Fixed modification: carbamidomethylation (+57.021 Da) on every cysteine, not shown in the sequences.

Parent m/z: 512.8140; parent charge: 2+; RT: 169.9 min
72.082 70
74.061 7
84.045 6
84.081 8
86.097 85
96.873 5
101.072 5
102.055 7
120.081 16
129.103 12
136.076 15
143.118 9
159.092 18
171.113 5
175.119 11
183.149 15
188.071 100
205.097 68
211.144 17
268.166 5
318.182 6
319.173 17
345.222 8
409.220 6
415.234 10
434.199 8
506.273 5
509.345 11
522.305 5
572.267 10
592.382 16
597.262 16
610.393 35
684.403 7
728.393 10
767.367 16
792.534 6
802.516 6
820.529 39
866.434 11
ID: KPVALTPLW [almost certain]
Molecular formula: C51H81N11O11
Monoisotopic mass: 1023.6117 Da
Error: +1.7 ppm
Explained intensity: 61%
Neutral mass: 1023.613 Da
What each peak is: 205.097 (y1) | 318.182 (y2) | 415.234 (y3) | 509.345 (b5) | 610.393 (b6) | 820.529 (b8) | 592.382 (b6-18) | 345.222 (b7-18(2+)) | 802.516 (b8-18) | 792.534 (a8) | 143.118 (int VA-28) | 171.113 (int VA) | 183.149 (int PL-28) | 211.144 (int PL) | 268.166 (int PVA) | 72.082 (imm. V) | 74.061 (imm. T) | 84.081 (imm. K-17) | 86.097 (imm. L/I) | 159.092 (imm. W)

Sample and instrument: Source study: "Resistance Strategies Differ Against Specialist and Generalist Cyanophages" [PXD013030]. Experimental condition: organism: Synechococcus; treatment: cyanophage infection. For digestion, trypsin was used. The instrument in this experiment was Q Exactive; ions were fragmented by HCD.